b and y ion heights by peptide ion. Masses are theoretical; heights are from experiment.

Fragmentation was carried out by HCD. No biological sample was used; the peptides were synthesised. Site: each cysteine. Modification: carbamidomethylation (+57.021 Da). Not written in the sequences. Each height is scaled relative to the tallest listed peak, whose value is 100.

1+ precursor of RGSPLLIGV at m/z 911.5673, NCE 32
214.13 31 b2
301.16 100 b3
511.30 49 b5
611.41 44 y6
624.38 69 b6
737.47 59 b7
794.49 67 b8

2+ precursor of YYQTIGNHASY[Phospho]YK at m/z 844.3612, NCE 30
147.11 10 y1
310.18 10 y2
327.13 25 b2
455.19 26 b3
553.21 7 y3
556.24 11 b4
640.24 28 y4
681.30 7 y11++
711.27 28 y5
762.83 23 y12++
848.33 20 y6
962.38 11 y7
1019.40 100 y8
1048.48 6 b9
1132.48 46 y9
1233.53 51 y10

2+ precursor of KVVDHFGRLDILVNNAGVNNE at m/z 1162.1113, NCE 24
262.10 2 y2
327.24 2 b3
376.15 13 y3
442.27 66 b4
475.21 4 y4
532.24 12 y5
579.32 13 b5
603.27 18 y6
697.40 2 b12++
717.32 17 y7
726.39 17 b6
746.94 4 b13++
783.41 3 b7
803.96 4 b14++
831.36 39 y8
860.98 12 b15++
896.50 47 b16++
925.01 30 b17++
930.43 19 y9
939.52 7 b8
941.48 31 y17++
974.54 100 b18++
999.00 8 y18++
1031.56 52 b19++
1043.51 19 y10
1048.53 14 y19++
1052.60 9 b9
1088.58 57 b20++
1098.06 13 y20++
1156.60 15 y11
1167.63 34 b10
1280.71 21 b11
1393.80 12 b12
1492.86 10 b13

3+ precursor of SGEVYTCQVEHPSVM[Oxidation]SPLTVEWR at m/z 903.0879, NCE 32
145.06 29 b2
175.12 11 y1
274.10 100 b3
361.20 19 y2
373.17 20 b4
450.75 2 y7++
490.24 9 y3
536.24 3 b5
589.31 5 y4
637.28 3 b6
690.36 11 y5
709.36 16 y12++
777.89 7 y13++
803.44 3 y6
842.41 5 y14++
891.95 4 y15++
900.49 21 y7
955.98 5 y16++
987.53 15 y8
1035.99 15 y17++
1086.51 33 y18++
1134.56 8 y9
1168.05 26 y19++
1217.58 6 y20++
1233.63 3 y10
1310.61 3 y22++
1320.66 6 y11
1417.71 33 y12
1554.77 2 y13
1683.82 5 y14

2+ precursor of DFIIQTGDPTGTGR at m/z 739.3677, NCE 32
175.12 2 y1
232.14 4 y2
263.10 73 b2
333.19 1 y3
376.19 50 b3
390.21 6 y4
489.27 6 b4
491.26 1 y5
495.24 2 y10++
588.31 100 y6
617.33 1 b5
703.34 5 y7
718.38 1 b6
760.36 25 y8
861.41 46 y9
989.46 43 y10
1102.55 31 y11
1215.63 3 y12

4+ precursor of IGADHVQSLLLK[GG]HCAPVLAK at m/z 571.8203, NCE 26
147.11 3 y1
171.11 3 b2
218.15 2 y2
448.24 1 y8++
461.24 1 b9++
494.24 2 b5
527.36 1 y5
569.31 3 y9++
598.39 1 y6
625.86 3 y10++
643.37 2 y16+++
681.71 4 y17+++
682.40 5 y11++
705.39 14 y18+++
724.40 100 y19+++
758.42 3 y7
782.46 5 y13++
808.39 2 b8
846.48 3 y14++
895.48 1 y8
896.02 2 y15++
921.48 2 b9
1034.56 1 b10

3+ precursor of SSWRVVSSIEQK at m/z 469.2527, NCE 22
147.11 2 y1
175.07 17 b2
259.13 2 b4++
259.15 2 y4++
275.17 5 y2
302.67 3 y5++
308.66 11 b5++
346.18 7 y6++
358.20 13 b6++
401.71 4 b7++
404.21 6 y3
445.23 1 b8++
517.30 6 y4
523.30 7 y9++
604.33 13 y5
616.34 100 y10++
659.86 18 y11++
691.36 59 y6
715.39 8 b6
790.43 4 y7
802.42 2 b7
889.45 4 b8

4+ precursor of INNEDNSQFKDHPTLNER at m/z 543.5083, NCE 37
175.12 20 y1
228.13 17 b2
304.16 4 y2
342.18 1 b3
365.20 43 y6++
418.20 12 y3
433.73 10 y7++
491.24 10 y8++
529.26 4 y13+++
531.29 26 y4
555.29 11 y9++
567.60 3 y14+++
610.62 2 y15+++
628.82 20 y10++
632.34 35 y5
648.63 2 y16+++
692.85 5 y11++
729.39 100 y6
736.37 15 y12++
793.39 15 y13++
850.90 20 y14++
866.45 32 y7
915.42 6 y15++
972.45 3 y16++
981.47 16 y8
1109.57 6 y9
1256.64 4 y10

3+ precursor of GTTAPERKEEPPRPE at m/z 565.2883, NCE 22
159.08 10 b2
245.11 2 y2
260.12 4 b3
298.16 9 y5++
331.16 13 b4
427.21 1 y7++
485.75 8 b9++
498.27 2 y4
550.27 30 b10++
557.26 1 b6
569.30 9 y9++
595.32 19 y5
598.80 2 b11++
633.83 2 y10++
682.35 100 y11++
717.87 24 y12++
724.36 3 y6
768.39 41 y13++
841.45 2 b8
853.41 1 y7
1099.54 1 b10

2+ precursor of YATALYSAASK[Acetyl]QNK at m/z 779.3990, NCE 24
147.11 5 y1
235.11 11 b2
261.16 6 y2
336.16 13 b3
407.19 14 b4
519.76 2 y9++
520.28 26 b5
559.32 9 y4
576.31 3 y10++
646.35 27 y5
662.35 8 y12++
683.34 12 b6
717.39 32 y6
788.43 29 y7
841.41 5 b8
875.46 75 y8
912.45 4 b9
999.48 1 b10
1038.52 100 y9
1151.61 31 y10
1222.64 13 y11
1297.64 2 b12
1323.69 7 y12
1411.69 2 b13

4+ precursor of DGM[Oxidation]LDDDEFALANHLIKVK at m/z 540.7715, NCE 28
147.11 7 y1
173.06 1 b2
246.18 6 y2
320.09 22 b3
345.89 2 y9+++
369.26 3 y6++
369.57 2 y10+++
374.28 5 y3
418.60 7 y11+++
426.28 8 y7++
433.18 8 b4
461.80 36 y8++
487.36 5 y4
518.34 67 y9++
548.20 9 b5
553.86 100 y10++
600.44 5 y5
627.39 57 y11++
663.23 7 b6
691.91 7 y12++
737.50 4 y6
749.42 4 y13++
778.26 14 b7
806.94 3 y14++
851.55 4 y7
864.45 4 y15++
907.30 20 b8
922.58 5 y8
1035.67 1 y9
1054.37 2 b9
1125.40 1 b10